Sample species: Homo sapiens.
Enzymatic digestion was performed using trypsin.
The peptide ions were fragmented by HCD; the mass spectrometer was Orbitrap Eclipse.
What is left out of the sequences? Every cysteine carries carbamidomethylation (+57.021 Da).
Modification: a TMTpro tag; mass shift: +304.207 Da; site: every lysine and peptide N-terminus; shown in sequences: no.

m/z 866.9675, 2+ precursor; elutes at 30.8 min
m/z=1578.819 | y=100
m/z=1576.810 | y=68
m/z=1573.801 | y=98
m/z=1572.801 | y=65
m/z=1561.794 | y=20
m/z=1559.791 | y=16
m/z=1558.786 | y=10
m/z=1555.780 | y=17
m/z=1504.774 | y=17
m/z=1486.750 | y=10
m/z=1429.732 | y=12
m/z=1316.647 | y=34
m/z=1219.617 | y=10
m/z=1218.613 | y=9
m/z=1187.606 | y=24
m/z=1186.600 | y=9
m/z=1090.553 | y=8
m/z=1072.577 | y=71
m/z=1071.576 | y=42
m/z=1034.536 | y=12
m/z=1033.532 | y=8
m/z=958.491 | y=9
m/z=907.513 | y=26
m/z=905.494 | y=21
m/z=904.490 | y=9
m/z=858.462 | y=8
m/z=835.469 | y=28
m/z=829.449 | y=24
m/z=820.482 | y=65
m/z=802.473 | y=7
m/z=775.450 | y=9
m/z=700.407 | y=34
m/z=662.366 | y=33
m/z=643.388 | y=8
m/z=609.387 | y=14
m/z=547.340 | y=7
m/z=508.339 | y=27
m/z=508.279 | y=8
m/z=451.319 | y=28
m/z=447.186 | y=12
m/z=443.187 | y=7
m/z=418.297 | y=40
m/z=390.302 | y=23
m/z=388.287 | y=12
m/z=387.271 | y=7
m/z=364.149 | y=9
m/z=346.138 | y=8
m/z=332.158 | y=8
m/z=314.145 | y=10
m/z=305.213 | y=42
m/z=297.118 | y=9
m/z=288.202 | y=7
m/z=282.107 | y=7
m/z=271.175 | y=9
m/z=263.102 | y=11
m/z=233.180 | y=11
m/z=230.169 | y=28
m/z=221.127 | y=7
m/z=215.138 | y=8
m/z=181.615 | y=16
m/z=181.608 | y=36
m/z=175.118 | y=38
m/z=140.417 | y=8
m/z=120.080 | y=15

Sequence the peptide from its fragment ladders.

Precursor m/z = 866.9675, charge = 2+, neutral mass = 1731.920 Da.

We read the y series from the C-terminus, starting from water plus a proton (19.018):
y1 175.118: +156.100 = R
y2 288.202: +113.084 = L/I
y3 387.271: +99.069 = V
y5 643.388: +256.117 = a gap consistent with Q + Q
y6 700.407: +57.019 = G
y7 829.449: +129.042 = E
y8 958.491: +129.042 = E
y9 1071.576: +113.085 = L/I
y10 1186.600: +115.024 = D
From the final y ion to the full peptide (MH+): 546.33 = a gap that could be E + L/I, or N + Q, after taking off the terminal +304.21

Reading from the N-terminal end, the b series starts at a proton (1.007):
b1 418.297: +417.290 = L/I with the terminal +304.21
b2 547.340: +129.043 = E
b3 662.366: +115.026 = D
b4 775.450: +113.084 = L/I
b5 904.490: +129.040 = E
b6 1033.532: +129.042 = E
b7 1090.553: +57.021 = G
b8 1218.613: +128.060 = Q

b 1218.613 plus y 387.271 differs from the neutral mass plus two protons by 128.05 = Q

So the match is IEDLEEGQQVIR, and its mass works out to 1731.933 Da. Caveat: nothing in these steps tells L from I.

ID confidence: 99%
Peak annotations:
305.21	cleaved tag
1071.58	y9
418.30	b1
175.12	y1
700.41	y6
662.37	b3
829.45	y7
390.30	a1
1219.62	b8 iso1
314.15	int GQQ
904.49	b5
958.49	y8
1218.61	b8
1186.60	y10
775.45	b4
271.18	y2-NH3
858.46	p-NH3^2
1090.55	b7
1033.53	b6
643.39	y5
288.20	y2
547.34	b2
443.19	int EGQQ
387.27	y3